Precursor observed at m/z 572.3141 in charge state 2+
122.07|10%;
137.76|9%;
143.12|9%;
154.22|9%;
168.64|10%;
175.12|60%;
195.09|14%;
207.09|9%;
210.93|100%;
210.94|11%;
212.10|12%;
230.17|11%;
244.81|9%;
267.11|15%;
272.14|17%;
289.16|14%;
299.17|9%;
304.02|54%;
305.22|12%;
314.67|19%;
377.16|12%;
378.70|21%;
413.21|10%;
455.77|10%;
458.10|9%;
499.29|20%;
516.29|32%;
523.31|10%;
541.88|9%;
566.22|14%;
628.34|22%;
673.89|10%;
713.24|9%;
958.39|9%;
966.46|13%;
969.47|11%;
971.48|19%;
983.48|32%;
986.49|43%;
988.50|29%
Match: (tmtpro)-GHEQVNR
Reliability: 98%
Alternatives: none
PTMs: a TMTpro tag on the N-terminus
Elemental formula: C41[13C]7H79N15[15N]2O15
Precursor error: +1.7 ppm
Matched intensity: 26%
Backbone bonds with an ion: 5 of 6
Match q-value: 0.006
Order not fixed by the main ion series: G1-H2
Marked peaks: 175.12 [y1] | 272.14 [y2-17] | 289.16 [y2] | 305.22 [cleaved tag] | 378.70 [b4^2] | 499.29 [b2] | 516.29 [y4] | 628.34 [b3]

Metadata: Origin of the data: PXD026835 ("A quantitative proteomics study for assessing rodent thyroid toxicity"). The sample material stems from Rattus norvegicus. Sample details: strain: Wistar (RjHan:WI), male; material: liver; fraction: 2. The protease used was trypsin. Peptides were fragmented with HCD and the spectra were recorded on Q Exactive HF.